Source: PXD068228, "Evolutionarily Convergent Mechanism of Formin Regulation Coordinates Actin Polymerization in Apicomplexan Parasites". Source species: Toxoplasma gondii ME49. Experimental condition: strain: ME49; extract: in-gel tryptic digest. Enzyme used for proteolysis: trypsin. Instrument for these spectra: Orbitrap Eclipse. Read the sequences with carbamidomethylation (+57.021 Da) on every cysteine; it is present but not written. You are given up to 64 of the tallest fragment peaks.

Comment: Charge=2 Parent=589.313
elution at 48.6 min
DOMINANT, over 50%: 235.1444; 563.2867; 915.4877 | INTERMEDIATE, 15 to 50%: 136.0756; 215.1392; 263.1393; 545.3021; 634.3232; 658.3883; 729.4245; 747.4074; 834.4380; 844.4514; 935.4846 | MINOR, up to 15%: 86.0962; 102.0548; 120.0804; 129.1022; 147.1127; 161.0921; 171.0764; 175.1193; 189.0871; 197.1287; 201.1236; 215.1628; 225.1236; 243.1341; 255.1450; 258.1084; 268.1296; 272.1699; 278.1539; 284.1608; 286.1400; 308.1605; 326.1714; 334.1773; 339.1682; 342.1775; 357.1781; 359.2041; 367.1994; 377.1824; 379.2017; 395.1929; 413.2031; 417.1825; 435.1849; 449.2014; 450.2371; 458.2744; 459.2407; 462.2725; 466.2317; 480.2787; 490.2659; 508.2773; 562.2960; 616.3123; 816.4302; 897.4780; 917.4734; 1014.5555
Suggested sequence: YVADALSVSPR (confidence 99%)
Cleavages seen: 10 of 10 | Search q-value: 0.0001 | From protein: L-lactate dehydrogenase (LDH1, A0A125YWC9) | Residues: 168-178
Peak assignments: 175.1193 (y1), 272.1699 (y2), 359.2041 (y3), 458.2744 (y4), 545.3021 (y5), 658.3883 (y6), 729.4245 (y7), 844.4514 (y8), 915.4877 (y9), 1014.5555 (y10), 263.1393 (b2), 334.1773 (b3), 449.2014 (b4), 255.1450 (y2-NH3), 342.1775 (y3-NH3), 897.4780 (y9-H2O), 235.1444 (a2), 201.1236 (internal-LS), 258.1084 (internal-ADA), 284.1608 (internal-VSP), 286.1400 (internal-VAD), 357.1781 (internal-VADA), 86.0962 (imm. L/I), 136.0756 (imm. Y)
Looks chimeric with: ELTSLAPSTMK [z=2] - 147.1127 (y1), 243.1341 (b2), 278.1539 (y2), 379.2017 (y3), 466.2317 (y4), 563.2867 (y5), 634.3232 (y6), 747.4074 (y7), 834.4380 (y8), 935.4846 (y9)